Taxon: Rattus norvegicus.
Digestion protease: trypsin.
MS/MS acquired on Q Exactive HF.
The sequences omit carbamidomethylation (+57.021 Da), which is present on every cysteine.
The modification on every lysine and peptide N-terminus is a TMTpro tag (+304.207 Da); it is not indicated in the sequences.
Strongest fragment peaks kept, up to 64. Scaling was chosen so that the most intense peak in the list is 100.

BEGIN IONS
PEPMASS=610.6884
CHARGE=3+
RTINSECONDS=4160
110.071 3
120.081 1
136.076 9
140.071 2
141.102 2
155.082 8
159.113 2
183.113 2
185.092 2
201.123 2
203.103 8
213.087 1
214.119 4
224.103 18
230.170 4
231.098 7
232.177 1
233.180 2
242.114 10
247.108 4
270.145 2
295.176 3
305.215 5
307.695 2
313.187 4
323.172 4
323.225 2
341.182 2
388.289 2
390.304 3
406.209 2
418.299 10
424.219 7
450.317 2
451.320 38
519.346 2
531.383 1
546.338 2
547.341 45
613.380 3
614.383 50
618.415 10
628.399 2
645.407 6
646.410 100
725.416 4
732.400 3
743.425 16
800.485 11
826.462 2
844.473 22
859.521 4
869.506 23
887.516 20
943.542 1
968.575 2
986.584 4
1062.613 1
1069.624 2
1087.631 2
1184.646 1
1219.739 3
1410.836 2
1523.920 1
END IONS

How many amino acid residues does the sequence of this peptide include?
It contains 11 residues.

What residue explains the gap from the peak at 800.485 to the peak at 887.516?
The distance between the peaks is 87.031, which fits the residue mass of serine (S), 87.032.

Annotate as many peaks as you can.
{"136.076": "imm. Y", "155.082": "internal-PG", "183.113": "internal-VT-H2O", "201.123": "internal-VT", "203.103": "internal-TE-CO", "213.087": "internal-TE-H2O", "224.103": "internal-PGS-H2O", "231.098": "internal-TE", "242.114": "internal-PGS", "305.215": "whole tag", "307.695": "y2 2+", "341.182": "internal-VPGS", "390.304": "a1", "418.299": "b1", "451.320": "y1", "519.346": "a2", "547.341": "b2", "614.383": "y2", "618.415": "a3", "628.399": "b3-H2O", "646.410": "b3", "725.416": "y3-H2O", "743.425": "y3", "800.485": "b5", "826.462": "y4-H2O", "844.473": "y4", "859.521": "a6", "869.506": "b6-H2O", "887.516": "b6", "943.542": "y5", "968.575": "b7-H2O", "986.584": "b7", "1069.624": "b8-H2O", "1087.631": "b8", "1184.646": "y8"}

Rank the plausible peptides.
IEVPGSVTEYK
Assignment confidence: 0.99

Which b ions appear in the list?
b1, b2, b3, b5, b6, b7 and b8.

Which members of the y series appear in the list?
y1, y2, y3, y4, y5 and y8.

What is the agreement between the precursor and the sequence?
Against the calculated m/z of 610.6883, the error is +0.1 ppm.

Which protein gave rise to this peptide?
Mannose-6-phosphate isomerase (Mpi, Q68FX1), residues 350 to 360.